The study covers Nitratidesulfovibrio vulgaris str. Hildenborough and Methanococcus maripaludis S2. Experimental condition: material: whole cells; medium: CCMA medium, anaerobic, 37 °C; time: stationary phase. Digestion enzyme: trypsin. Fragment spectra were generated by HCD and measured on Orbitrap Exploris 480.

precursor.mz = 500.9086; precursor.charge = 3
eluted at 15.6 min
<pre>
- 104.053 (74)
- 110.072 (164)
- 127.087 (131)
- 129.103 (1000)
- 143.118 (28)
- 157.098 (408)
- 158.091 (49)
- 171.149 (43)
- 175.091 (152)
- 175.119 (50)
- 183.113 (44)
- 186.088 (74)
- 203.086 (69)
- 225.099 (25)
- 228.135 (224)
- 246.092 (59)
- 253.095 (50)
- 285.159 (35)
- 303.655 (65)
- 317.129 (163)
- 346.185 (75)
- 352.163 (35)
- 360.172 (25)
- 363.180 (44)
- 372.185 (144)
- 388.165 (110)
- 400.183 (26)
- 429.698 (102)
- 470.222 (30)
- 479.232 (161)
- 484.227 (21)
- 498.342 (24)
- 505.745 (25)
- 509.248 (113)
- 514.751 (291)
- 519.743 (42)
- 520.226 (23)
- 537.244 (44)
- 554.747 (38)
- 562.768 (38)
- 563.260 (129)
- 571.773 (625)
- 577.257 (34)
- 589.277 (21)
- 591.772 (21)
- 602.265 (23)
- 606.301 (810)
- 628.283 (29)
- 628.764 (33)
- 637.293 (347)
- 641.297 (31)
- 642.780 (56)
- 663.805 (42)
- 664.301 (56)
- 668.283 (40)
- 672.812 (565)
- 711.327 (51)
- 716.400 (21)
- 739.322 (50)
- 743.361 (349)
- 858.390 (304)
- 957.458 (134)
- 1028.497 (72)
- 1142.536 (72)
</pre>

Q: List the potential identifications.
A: GVAMNAVDHPYGGGR (confidence 99%)

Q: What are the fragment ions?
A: 175.119 (y1) | 346.185 (y4) | 509.248 (y5) | 606.301 (y6) | 303.655 (y6 2+) | 743.361 (y7) | 372.185 (y7 2+) | 858.390 (y8) | 429.698 (y8 2+) | 957.458 (y9) | 479.232 (y9 2+) | 1028.497 (y10) | 514.751 (y10 2+) | 1142.536 (y11) | 571.773 (y11 2+) | 637.293 (y12 2+) | 672.812 (y13 2+) | 157.098 (b2) | 228.135 (b3) | 663.805 (b14 2+) | 158.091 (y1-NH3) | 589.277 (y6-NH3) | 470.222 (y9-H2O 2+) | 505.745 (y10-H2O 2+) | 562.768 (y11-H2O 2+) | 563.260 (y11-NH3 2+) | 628.283 (y12-H2O 2+) | 664.301 (y13-NH3 2+) | 129.103 (a2) | 175.091 (internal AM-CO) | 186.088 (internal NA) | 203.086 (internal AM) | 225.099 (internal DH-CO) | 246.092 (internal MN) | 253.095 (internal DH) | 285.159 (internal NAV) | 317.129 (internal AMN) | 352.163 (internal VDH) | 388.165 (internal AMNA) | 400.183 (internal NAVD) | 104.053 (imm M) | 110.072 (imm H)

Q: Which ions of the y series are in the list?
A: y1, y4, y5, y6, y7, y8, y9, y10, y11, y12 and y13.

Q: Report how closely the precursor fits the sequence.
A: We calculate m/z 500.9053, so the error is +6.7 ppm.